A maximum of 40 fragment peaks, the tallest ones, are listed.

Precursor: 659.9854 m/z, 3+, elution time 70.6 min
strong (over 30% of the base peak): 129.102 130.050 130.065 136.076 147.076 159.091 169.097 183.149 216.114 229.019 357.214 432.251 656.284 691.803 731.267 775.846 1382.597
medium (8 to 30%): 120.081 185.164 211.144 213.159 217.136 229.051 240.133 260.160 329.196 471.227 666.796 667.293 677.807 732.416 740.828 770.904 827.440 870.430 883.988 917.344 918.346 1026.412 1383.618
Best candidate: (cam)-WLNVHYHC(cam)SGAPAAPLQ [moderate]
Precursor neutral mass: 1976.934 Da
Matched peaks: [(130.050, "y1-17"), (136.076, "immonium Y"), (147.076, "y1"), (159.091, "immonium W"), (169.097, "internal AP"), (183.149, "internal PL-28"), (211.144, "internal PL"), (216.114, "a1"), (240.133, "internal APA"), (260.160, "y2"), (329.196, "a2"), (357.214, "y3"), (471.227, "b3"), (656.284, "b10^2"), (691.803, "b11^2"), (775.846, "b13^2"), (870.430, "b6"), (1382.597, "b11")]

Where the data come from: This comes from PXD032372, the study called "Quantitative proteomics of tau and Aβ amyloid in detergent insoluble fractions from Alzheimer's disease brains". The sample comes from Homo sapiens. Sarkosyl-insoluble pellets from frontal cortex of Alzheimer's disease brains were analysed by quantitative proteomics to measure amyloid-beta and tau peptides and their modifications. All runs are from AD brains; there is no control group. Recorded for this sample: material: frontal cortex; clinical group: Alzheimer's disease. Protein digestion was performed with trypsin. Mass spectrometer: Orbitrap Eclipse. Fragmentation method: HCD.